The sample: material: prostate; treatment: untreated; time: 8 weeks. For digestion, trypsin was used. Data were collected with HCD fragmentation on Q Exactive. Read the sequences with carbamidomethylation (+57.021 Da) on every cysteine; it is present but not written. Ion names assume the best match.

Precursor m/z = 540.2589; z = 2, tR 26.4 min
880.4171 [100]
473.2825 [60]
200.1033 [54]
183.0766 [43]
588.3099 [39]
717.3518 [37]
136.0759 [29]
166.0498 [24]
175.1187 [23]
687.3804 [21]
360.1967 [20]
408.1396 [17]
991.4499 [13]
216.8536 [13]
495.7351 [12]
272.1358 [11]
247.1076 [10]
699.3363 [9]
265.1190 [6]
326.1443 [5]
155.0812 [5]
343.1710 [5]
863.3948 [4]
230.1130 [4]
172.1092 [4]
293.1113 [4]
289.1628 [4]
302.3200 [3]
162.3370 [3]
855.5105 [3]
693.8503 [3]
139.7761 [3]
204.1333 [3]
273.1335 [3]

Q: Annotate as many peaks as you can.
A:
mz,ion
175.12,y1 +R
289.16,y2 +N
360.20,y3 +A
473.28,y4 +I
588.31,y5 +D
717.35,y6 +E
880.42,y7 +Y
200.10,b2 +AQ
272.14,y2-NH3
343.17,y3-NH3
699.34,y6-H2O
863.39,y7-NH3
991.45,y8-NH3
495.74,y8-H2O^2
183.08,b2-NH3
172.11,a2
265.12,internal YE-CO
293.11,internal YE
408.14,internal YED
136.08,imm. Y

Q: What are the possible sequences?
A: AQYEDIANR, probability 99%

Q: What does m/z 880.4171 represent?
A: The ion y7 accounts for m/z 880.4171: the last 7 residues (YEDIANR), charge 1+.

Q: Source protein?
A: Keratin, type II cytoskeletal 75 (Krt75, Q8BGZ7), residues 326 to 334; it is shared, with other genes numbering 3.

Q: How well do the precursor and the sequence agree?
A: By calculation the m/z is 540.2594, which means an error of -1.0 ppm.

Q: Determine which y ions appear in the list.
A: y1, y2, y3, y4, y5, y6 and y7.